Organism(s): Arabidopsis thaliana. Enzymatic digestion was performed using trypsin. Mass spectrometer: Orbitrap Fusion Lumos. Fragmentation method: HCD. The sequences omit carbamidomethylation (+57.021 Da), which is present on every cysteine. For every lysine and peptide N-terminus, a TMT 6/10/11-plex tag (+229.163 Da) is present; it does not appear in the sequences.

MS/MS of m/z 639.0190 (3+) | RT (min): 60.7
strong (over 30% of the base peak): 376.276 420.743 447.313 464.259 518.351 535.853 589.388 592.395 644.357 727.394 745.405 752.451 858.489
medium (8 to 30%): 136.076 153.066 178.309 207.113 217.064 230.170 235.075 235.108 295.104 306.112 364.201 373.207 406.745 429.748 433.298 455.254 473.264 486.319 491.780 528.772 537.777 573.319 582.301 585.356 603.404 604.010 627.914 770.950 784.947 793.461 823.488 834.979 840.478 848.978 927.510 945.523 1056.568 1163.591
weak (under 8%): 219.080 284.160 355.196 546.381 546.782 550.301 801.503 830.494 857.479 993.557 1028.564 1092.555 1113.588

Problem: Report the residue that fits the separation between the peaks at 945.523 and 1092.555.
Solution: The spacing comes out at 147.032. That corresponds to methionine (M) with oxidation, residue mass 147.035.

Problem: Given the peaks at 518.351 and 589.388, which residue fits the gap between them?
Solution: The spacing of 71.037 matches alanine (A), whose residue mass is 71.037.

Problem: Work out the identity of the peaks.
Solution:
376.276,y1
447.313,y2
518.351,y3
589.388,y4
752.451,y5
823.488,y6
573.319,b5
644.357,b6
745.405,b7
858.489,b8
945.523,b9
1092.555,b10
1163.591,b11
993.557,y8-CH4SO
727.394,b7-H2O
840.478,b8-H2O
927.510,b9-H2O
1028.564,b10-CH4SO
830.494,a8
207.113,AY-CO internal
217.064,SM[Oxidation]-H2O internal
219.080,M[Oxidation]A internal
235.075,SM[Oxidation] internal
235.108,AY internal
306.112,SM[Oxidation]A internal
373.207,SATL internal
136.076,imm Y
230.170,cleaved tag

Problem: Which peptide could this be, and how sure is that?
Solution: AGAGSATLSM[Oxidation]AYAAAK
Assignment confidence: 99%

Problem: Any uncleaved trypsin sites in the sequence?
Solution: No missed sites.

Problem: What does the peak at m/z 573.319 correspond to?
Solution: For m/z 573.319, the assignment is b5: the first 5 residues (AGAGS), charge 1+.

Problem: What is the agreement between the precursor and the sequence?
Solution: Error in ppm: +3.4 (calculated m/z 639.0168).

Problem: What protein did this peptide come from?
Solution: Malate dehydrogenase 2, peroxisomal (PMDH2, Q9ZP05), residues 260 to 275.